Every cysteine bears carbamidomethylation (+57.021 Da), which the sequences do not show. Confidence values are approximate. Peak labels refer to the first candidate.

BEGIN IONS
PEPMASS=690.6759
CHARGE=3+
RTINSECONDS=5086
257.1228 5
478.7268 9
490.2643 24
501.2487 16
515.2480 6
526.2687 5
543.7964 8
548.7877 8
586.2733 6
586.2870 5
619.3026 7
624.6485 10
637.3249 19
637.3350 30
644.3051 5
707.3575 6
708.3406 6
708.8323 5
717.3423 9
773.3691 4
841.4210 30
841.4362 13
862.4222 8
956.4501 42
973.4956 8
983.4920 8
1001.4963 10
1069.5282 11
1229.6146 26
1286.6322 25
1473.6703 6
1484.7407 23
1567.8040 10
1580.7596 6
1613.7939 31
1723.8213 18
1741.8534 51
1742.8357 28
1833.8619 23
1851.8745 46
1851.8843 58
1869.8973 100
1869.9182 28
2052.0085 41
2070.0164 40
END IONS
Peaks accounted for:
m/z 490.2643: y4
m/z 637.3350: y5 +F
m/z 841.4210: y7 +GF
m/z 956.4501: y8 +D
m/z 478.7268: y8 2+
m/z 1069.5282: y9 +L
m/z 707.3575: y12 2+ +DKT
m/z 1484.7407: y13 +A
m/z 1613.7939: y14 +E
m/z 1741.8534: y15 +Q
m/z 1869.8973: y16 +Q
m/z 586.2870: b5
m/z 1001.4963: b9
m/z 501.2487: b9 2+
m/z 1229.6146: b11 +LD
m/z 1286.6322: b12 +G
m/z 717.3423: b13 2+ +F
m/z 1580.7596: b14 +F
m/z 526.2687: y9-H2O 2+
m/z 1723.8213: y15-H2O
m/z 862.4222: y15-H2O 2+
m/z 1851.8843: y16-H2O
m/z 983.4920: b9-H2O
m/z 548.7877: b10-H2O 2+
m/z 708.3406: b13-H2O 2+
m/z 708.8323: b13-NH3 2+
m/z 973.4956: a9
m/z 2070.0164: p
Rank 1: SIQQEADKTLDGFFDLSR
Reliability: very high
Mods: none
Elemental formula: C90H140N24O32
Theoretical neutral mass: 2069.0065 Da
Intensity explained: 70%
Measured neutral mass: 2069.006 Da

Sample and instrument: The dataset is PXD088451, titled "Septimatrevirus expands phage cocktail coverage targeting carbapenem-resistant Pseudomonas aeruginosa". Proteolytic enzyme: trypsin. MS/MS acquired on timsTOF HT.